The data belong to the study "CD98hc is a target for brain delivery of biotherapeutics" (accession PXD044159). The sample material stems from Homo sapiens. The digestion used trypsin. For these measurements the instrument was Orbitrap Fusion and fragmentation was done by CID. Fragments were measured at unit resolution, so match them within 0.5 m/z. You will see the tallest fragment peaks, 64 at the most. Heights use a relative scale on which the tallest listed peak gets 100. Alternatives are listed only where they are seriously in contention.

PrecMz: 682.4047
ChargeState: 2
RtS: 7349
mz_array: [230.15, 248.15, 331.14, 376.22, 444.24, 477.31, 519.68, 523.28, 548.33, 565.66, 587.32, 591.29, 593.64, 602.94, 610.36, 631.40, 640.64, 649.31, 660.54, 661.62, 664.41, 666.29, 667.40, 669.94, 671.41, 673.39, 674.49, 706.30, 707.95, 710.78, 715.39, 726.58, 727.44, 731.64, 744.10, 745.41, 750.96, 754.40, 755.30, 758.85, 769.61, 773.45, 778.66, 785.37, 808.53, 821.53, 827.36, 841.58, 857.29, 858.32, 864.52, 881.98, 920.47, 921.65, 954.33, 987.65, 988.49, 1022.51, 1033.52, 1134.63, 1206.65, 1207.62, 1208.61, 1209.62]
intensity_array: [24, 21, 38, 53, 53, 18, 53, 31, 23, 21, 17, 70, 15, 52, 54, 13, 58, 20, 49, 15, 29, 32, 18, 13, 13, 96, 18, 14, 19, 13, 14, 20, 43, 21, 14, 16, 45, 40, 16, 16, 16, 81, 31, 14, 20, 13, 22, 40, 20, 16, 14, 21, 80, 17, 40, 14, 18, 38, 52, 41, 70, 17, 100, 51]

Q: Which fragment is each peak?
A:
- b1, 331.14
- y1, 376.22
- b2, 444.24
- y2, 523.28
- b3, 591.29
- y3, 610.36
- p-H2O++, 673.39
- b4, 754.40
- b4 M+1, 755.30
- y4, 773.45
- y5, 920.47
- y5 M+1, 921.65
- b6, 988.49
- y6, 1033.52

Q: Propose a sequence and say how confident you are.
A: (tmt)-TLFYSFK(tmt)
Confidence in the match: almost certain, 98%

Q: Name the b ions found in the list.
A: b1, b2, b3, b4 and b6.

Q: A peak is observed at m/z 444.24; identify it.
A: That's b2 at m/z 444.24, in other words the first 2 residues (TL), charge 1+.

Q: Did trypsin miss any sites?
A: No.

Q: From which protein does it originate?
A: FYVE, RhoGEF and PH domain-containing protein 5 (FGD5, Q6ZNL6), residues 1436 to 1442.